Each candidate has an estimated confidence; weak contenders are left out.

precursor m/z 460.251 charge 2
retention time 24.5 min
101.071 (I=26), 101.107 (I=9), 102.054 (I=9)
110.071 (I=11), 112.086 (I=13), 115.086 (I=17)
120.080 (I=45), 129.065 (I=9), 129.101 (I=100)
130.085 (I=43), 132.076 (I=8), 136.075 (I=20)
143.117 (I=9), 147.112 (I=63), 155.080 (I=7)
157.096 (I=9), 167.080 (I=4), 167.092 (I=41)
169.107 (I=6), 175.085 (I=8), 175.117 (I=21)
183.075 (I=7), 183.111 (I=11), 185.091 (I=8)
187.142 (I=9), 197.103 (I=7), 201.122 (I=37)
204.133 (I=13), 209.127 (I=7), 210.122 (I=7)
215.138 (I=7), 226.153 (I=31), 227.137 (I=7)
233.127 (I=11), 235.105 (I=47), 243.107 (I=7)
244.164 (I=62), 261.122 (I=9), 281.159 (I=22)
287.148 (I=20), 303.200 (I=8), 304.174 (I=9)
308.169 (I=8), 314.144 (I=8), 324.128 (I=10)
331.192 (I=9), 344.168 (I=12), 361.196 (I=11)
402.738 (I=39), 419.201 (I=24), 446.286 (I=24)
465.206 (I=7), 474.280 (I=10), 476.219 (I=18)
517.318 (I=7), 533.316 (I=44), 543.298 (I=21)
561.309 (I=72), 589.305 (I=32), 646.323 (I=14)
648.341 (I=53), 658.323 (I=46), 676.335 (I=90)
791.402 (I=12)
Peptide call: DFRGLSPK
Assignment confidence: near certain, 99%
Modifications: none
Theoretical neutral mass: 918.4923 Da
Intensity explained: 59%
Protein: Large ribosomal subunit protein uL5 (rplE, Q9L0C8)
Location: 118-125
Organism: Streptomyces coelicolor
Precursor neutral mass: 918.487 Da
Peak labels: 147.112 = y1, 244.164 = y2, 331.192 = y3, 402.738 = y7²⁺, 419.201 = b3, 476.219 = b4, 589.305 = b5, 676.335 = b6, 129.101 = y1-H2O, 130.085 = y1-NH3, 226.153 = y2-H2O, 227.137 = y2-NH3, 658.323 = b6-H2O, 235.105 = a2, 561.309 = a5, 648.341 = a6, 361.196 = int(FRG), 474.280 = int(FRGL), 101.107 = Imm-K, 112.086 = Imm-R-NH3, 120.080 = Imm-F

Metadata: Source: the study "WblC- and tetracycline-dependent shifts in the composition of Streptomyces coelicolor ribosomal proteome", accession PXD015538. Biological source: Streptomyces coelicolor A3(2). The study tests whether the antibiotic-responsive transcription factor WblC (WhiB7) changes the protein composition of ribosomes during tetracycline stress in Streptomyces coelicolor. 70S ribosome fractions from untreated wild type, tetracycline-treated wild type and tetracycline-treated ΔwblC cells were compared by label-free quantitative proteomics. Digestion: trypsin. The fragmentation method was HCD, and the measurements were made on Q Exactive.